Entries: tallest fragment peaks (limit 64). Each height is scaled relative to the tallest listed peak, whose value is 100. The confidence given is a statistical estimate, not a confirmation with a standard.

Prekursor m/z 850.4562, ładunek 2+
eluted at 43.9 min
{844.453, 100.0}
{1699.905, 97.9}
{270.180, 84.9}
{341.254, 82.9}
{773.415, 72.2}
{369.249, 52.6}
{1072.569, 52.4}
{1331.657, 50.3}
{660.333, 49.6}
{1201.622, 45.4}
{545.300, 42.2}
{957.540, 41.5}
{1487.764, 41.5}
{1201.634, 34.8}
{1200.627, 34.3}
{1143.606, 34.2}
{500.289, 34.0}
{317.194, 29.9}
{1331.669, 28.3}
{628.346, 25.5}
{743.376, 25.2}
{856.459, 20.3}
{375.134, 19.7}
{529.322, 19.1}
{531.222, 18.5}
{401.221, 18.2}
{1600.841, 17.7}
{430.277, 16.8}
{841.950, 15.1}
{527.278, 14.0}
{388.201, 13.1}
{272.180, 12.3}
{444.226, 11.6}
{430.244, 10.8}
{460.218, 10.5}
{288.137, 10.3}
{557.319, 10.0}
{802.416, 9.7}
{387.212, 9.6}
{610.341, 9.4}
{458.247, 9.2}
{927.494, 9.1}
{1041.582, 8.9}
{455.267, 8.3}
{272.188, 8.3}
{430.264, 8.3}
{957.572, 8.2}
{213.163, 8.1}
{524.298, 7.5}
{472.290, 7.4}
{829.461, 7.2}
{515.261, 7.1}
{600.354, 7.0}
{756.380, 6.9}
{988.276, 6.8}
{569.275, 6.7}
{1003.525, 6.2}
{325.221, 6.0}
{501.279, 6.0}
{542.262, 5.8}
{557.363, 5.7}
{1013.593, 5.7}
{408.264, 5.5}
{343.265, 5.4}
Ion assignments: 213.16 (b2), 270.18 (b3), 288.14 (int. GVM), 317.19 (y3), 341.25 (a4), 369.25 (b4), 375.13 (int. MGAD), 401.22 (int. IGVM), 430.28 (y4), 500.29 (b5), 545.30 (y5), 557.32 (b6), 600.35 (a7), 610.34 (b7-H2O), 628.35 (b7), 660.33 (y6), 743.38 (b8), 756.38 (y7-NH3), 773.42 (y7), 841.95 (precursor-NH3²⁺), 844.45 (y8), 856.46 (b9), 927.49 (b10), 957.54 (y9), 1072.57 (y10), 1143.61 (y11), 1200.63 (y12), 1201.62 (y12 iso1), 1201.63 (y12 iso1), 1331.66 (y13), 1487.76 (y15), 1600.84 (y16), 1699.91 (precursor)
Leading candidate: VIGVMGADLALDDIAAR
Match probability: 99%
Could also be: none close
Modified residues: none
Chemical formula: C73H126N20O24S
Calculated monoisotopic mass: 1698.8975 Da
Share of listed intensity explained: 80%
Cleavages seen: 14 of 16
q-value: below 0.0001
Protein match: Methyl-accepting chemotaxis protein (CCNA_02935, A0A0H3CDH1)
Protein positions: 209-225
Neutral mass: 1698.898 Da
Residues whose order the peaks leave open: A15-R17

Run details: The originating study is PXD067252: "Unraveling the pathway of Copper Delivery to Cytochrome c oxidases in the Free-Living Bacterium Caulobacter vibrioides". The sample derives from Caulobacter vibrioides NA1000. Sample details: strain: NA1000; material: whole cells. The peptides result from digestion with trypsin. Instrument for these spectra: timsTOF Pro.